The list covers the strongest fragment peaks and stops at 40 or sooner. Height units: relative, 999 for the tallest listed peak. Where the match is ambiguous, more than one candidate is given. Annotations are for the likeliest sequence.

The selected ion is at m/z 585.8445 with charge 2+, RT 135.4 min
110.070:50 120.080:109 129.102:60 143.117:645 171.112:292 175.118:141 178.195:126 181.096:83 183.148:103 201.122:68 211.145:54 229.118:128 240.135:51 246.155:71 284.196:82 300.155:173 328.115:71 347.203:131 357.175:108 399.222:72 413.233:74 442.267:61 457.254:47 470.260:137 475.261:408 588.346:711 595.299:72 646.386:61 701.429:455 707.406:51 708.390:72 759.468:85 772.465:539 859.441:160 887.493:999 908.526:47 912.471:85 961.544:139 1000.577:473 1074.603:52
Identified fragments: 175.12 [y1], 246.16 [y2], 347.20 [y3], 475.26 [y4], 588.35 [y5], 701.43 [y6], 772.47 [y7], 887.49 [y8], 1000.58 [y9], 171.11 [b2], 284.20 [b3], 399.22 [b4], 470.26 [b5], 457.25 [y4-H2O], 143.12 [a2], 442.27 [a5], 201.12 [internal LD-CO], 229.12 [internal LD], 300.16 [internal LDA]
Candidates: {"GILDALLQTAR": "almost certain"}
PTMs: none
Elemental formula: C51H91N15O16
Cleavages seen: 9 of 10
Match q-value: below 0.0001
Source protein: Solute carrier family 25 member 35 (SLC25A35, Q3KQZ1)
Location: 249-259
Taxon: Homo sapiens
Neutral mass: 1169.674 Da

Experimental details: Material from Homo sapiens was analysed. Conditions of this sample: material: retinal pigment epithelium, organelle-enriched fraction; clinical group: no AMD (Minnesota Grading System stage 1). The protease here was trypsin. Tandem mass spectra were obtained on Orbitrap Fusion Lumos.